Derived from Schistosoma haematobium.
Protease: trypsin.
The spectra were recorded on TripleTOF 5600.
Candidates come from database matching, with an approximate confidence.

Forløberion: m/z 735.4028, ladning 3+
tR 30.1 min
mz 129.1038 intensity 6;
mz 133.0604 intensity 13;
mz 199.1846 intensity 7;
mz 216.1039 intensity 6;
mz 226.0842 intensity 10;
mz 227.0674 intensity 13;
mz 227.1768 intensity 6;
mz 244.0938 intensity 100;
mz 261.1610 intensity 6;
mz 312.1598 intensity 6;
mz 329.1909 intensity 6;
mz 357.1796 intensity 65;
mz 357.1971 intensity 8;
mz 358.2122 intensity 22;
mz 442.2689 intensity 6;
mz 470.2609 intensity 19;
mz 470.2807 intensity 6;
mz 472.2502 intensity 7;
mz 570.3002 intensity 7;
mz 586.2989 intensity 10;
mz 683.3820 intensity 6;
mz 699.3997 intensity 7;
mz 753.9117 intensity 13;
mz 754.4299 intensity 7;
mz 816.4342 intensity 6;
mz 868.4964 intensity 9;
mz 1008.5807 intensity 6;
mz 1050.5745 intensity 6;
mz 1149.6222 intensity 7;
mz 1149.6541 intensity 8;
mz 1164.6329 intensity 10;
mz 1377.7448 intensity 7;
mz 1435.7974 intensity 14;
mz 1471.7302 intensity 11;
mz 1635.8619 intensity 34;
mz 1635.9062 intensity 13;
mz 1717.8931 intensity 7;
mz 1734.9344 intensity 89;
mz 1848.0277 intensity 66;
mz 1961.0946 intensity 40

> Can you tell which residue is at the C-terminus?
It is lysine (K).

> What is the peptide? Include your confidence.
DQLIVEANRPQQLINNPNK (0.99)

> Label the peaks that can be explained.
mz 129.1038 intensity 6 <y1-H2O>;
mz 133.0604 intensity 13 <?>;
mz 199.1846 intensity 7 <?>;
mz 216.1039 intensity 6 <?>;
mz 226.0842 intensity 10 <b2-H2O>;
mz 227.0674 intensity 13 <b2-NH3>;
mz 227.1768 intensity 6 <int LI>;
mz 244.0938 intensity 100 <b2>;
mz 261.1610 intensity 6 <?>;
mz 312.1598 intensity 6 <?>;
mz 329.1909 intensity 6 <?>;
mz 357.1796 intensity 65 <b3>;
mz 357.1971 intensity 8 <?>;
mz 358.2122 intensity 22 <y3>;
mz 442.2689 intensity 6 <a4>;
mz 470.2609 intensity 19 <b4>;
mz 470.2807 intensity 6 <?>;
mz 472.2502 intensity 7 <y4>;
mz 570.3002 intensity 7 <?>;
mz 586.2989 intensity 10 <y5>;
mz 683.3820 intensity 6 <?>;
mz 699.3997 intensity 7 <?>;
mz 753.9117 intensity 13 <y13^2+>;
mz 754.4299 intensity 7 <?>;
mz 816.4342 intensity 6 <?>;
mz 868.4964 intensity 9 <?>;
mz 1008.5807 intensity 6 <?>;
mz 1050.5745 intensity 6 <?>;
mz 1149.6222 intensity 7 <?>;
mz 1149.6541 intensity 8 <?>;
mz 1164.6329 intensity 10 <?>;
mz 1377.7448 intensity 7 <?>;
mz 1435.7974 intensity 14 <y12>;
mz 1471.7302 intensity 11 <?>;
mz 1635.8619 intensity 34 <y14>;
mz 1635.9062 intensity 13 <?>;
mz 1717.8931 intensity 7 <y15-NH3>;
mz 1734.9344 intensity 89 <y15>;
mz 1848.0277 intensity 66 <y16>;
mz 1961.0946 intensity 40 <y17>

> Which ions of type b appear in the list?
b2, b3 and b4.

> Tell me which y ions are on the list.
y3, y4, y5, y12, y13, y14, y15, y16 and y17.

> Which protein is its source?
Rootletin (MS3_00001939, A0A922LXW8), residues 2116 to 2134 (shared; other genes: 1).